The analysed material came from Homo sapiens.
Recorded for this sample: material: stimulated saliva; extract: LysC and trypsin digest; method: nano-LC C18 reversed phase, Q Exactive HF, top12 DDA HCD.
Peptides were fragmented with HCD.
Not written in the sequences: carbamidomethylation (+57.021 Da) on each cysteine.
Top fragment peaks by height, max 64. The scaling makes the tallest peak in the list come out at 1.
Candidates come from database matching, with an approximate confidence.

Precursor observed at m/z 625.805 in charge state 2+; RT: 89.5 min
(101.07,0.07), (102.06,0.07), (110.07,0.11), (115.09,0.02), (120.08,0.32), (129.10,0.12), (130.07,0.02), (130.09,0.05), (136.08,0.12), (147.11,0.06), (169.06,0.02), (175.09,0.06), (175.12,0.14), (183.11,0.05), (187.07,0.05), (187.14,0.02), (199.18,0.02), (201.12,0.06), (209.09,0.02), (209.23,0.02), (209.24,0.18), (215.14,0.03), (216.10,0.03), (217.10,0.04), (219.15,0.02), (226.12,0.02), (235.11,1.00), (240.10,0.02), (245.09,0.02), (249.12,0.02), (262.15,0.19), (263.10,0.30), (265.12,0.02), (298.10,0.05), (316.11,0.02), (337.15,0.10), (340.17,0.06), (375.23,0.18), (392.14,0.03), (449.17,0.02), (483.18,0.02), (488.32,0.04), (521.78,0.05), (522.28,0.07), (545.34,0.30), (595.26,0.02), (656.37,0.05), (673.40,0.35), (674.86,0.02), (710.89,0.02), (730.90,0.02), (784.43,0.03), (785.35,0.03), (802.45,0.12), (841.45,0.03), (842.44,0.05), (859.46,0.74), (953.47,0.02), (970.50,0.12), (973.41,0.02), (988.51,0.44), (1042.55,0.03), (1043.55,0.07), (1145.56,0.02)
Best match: DFEGEQGLISR [0.99]
Mods: none
Cleavages seen: 9 of 10
Labelled peaks:
(101.07,0.07) immonium Q, (102.06,0.07) immonium E, (110.07,0.11) ?, (115.09,0.02) ?, (120.08,0.32) immonium F, (129.10,0.12) ?, (130.07,0.02) ?, (130.09,0.05) ?, (136.08,0.12) ?, (147.11,0.06) ?, (169.06,0.02) internal-EG-H2O, (175.09,0.06) ?, (175.12,0.14) y1, (183.11,0.05) internal-IS-H2O, (187.07,0.05) internal-EG, (187.14,0.02) ?, (199.18,0.02) ?, (201.12,0.06) internal-IS, (209.09,0.02) ?, (209.23,0.02) ?, (209.24,0.18) ?, (215.14,0.03) ?, (216.10,0.03) ?, (217.10,0.04) ?, (219.15,0.02) ?, (226.12,0.02) ?, (235.11,1.00) a2, (240.10,0.02) ?, (245.09,0.02) b2-H2O, (249.12,0.02) ?, (262.15,0.19) y2, (263.10,0.30) b2, (265.12,0.02) ?, (298.10,0.05) internal-EGE-H2O, (316.11,0.02) internal-EGE, (337.15,0.10) ?, (340.17,0.06) ?, (375.23,0.18) y3, (392.14,0.03) b3, (449.17,0.02) b4, (483.18,0.02) ?, (488.32,0.04) y4, (521.78,0.05) ?, (522.28,0.07) ?, (545.34,0.30) y5, (595.26,0.02) ?, (656.37,0.05) y6-NH3, (673.40,0.35) y6, (674.86,0.02) ?, (710.89,0.02) ?, (730.90,0.02) ?, (784.43,0.03) y7-H2O, (785.35,0.03) ?, (802.45,0.12) y7, (841.45,0.03) y8-H2O, (842.44,0.05) y8-NH3, (859.46,0.74) y8, (953.47,0.02) ?, (970.50,0.12) y9-H2O, (973.41,0.02) ?, (988.51,0.44) y9, (1042.55,0.03) ?, (1043.55,0.07) ?, (1145.56,0.02) ?